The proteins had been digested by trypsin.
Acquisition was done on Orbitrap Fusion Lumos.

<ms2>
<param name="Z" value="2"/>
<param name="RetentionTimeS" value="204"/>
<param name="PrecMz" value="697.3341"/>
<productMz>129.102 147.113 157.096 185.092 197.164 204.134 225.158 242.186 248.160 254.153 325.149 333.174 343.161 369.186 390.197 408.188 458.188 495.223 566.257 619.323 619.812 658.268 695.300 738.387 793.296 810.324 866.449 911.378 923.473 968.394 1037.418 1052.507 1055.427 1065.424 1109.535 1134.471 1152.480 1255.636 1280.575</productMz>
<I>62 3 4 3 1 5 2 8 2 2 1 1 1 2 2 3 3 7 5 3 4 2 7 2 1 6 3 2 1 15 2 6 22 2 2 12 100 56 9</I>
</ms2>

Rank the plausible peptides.
LKPSGTDEASC(cam)TK
Reliability: 99%

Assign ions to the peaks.
129.102 (y1-18) | 147.113 (y1) | 157.096 (internal PS-28) | 185.092 (internal PS) | 225.158 (b2-17) | 242.186 (b2) | 248.160 (y2) | 343.161 (internal PSGT) | 408.188 (y3) | 458.188 (internal PSGTD) | 495.223 (y4) | 566.257 (y5) | 695.300 (y6) | 793.296 (y7-17) | 810.324 (y7) | 911.378 (y8) | 968.394 (y9) | 1037.418 (y10-18) | 1055.427 (y10) | 1134.471 (y11-18) | 1152.480 (y11) | 1280.575 (y12)

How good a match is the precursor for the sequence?
Calculation gives m/z 697.3350, hence an error of -1.3 ppm.

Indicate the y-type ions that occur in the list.
y1, y2, y3, y4, y5, y6, y7, y8, y9, y10, y11 and y12.

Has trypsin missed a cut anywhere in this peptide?
None present.

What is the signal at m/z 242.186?
Ion b2 is the peak at m/z 242.186: the first 2 residues (LK), charge 1+.